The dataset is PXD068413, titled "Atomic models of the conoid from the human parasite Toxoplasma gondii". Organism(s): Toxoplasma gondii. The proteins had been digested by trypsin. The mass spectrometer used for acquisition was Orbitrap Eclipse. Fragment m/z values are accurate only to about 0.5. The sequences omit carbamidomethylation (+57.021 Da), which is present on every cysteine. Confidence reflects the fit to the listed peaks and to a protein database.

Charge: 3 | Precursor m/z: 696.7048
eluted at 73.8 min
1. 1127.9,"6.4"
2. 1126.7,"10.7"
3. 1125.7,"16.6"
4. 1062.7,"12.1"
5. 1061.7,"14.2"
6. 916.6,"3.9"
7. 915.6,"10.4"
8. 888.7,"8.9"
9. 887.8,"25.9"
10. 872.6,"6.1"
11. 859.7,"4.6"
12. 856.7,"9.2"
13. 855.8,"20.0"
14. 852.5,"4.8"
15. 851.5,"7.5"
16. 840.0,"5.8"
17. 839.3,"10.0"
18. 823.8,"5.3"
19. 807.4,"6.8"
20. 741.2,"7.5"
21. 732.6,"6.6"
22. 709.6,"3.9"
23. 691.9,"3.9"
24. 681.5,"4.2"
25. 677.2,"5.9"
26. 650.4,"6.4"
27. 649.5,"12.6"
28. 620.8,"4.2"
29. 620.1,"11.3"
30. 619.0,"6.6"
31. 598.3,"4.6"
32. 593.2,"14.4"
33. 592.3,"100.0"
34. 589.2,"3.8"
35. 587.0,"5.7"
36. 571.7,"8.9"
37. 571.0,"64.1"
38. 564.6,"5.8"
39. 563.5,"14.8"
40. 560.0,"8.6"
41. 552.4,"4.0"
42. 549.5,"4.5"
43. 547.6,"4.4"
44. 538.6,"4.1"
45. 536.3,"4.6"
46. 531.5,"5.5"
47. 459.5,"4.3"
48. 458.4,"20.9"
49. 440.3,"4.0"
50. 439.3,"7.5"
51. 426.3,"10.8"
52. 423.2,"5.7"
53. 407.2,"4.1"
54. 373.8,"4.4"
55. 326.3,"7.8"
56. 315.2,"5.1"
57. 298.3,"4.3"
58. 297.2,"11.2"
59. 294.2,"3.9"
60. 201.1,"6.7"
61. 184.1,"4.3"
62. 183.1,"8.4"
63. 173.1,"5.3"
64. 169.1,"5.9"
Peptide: EANPPVEILPLPHM[Oxidation]M[Oxidation]VLR
Reliability: 99%
Monoisotopic mass: 2087.0908 Da | Precursor error: +0.9 ppm | Matched intensity: 45% | Backbone bonds with an ion: 9 of 17 | Source protein: Succinate dehydrogenase [ubiquinone] iron-sulfur subunit, mitochondrial (TGME49_215280, A0A125YH79) | Location: 161-178 | Species: Toxoplasma gondii | Observed mass: 2087.093 Da
Peaks accounted for: a2 173.1; b2-H2O 183.1; b2 201.1; b3-H2O 297.2; b3 315.2; y7^2+ 458.4; y14^3+ 560.0; y9^2+ 563.5; y15^3+ 592.3; y10^2+ 620.1; y5 681.5; y12^2+ 741.2; y14^2+ 839.3; b15^2+ 851.5; y15^2+ 887.8; y7 915.6; y7 isotope 916.6; y9 1125.7; y9 isotope 1126.7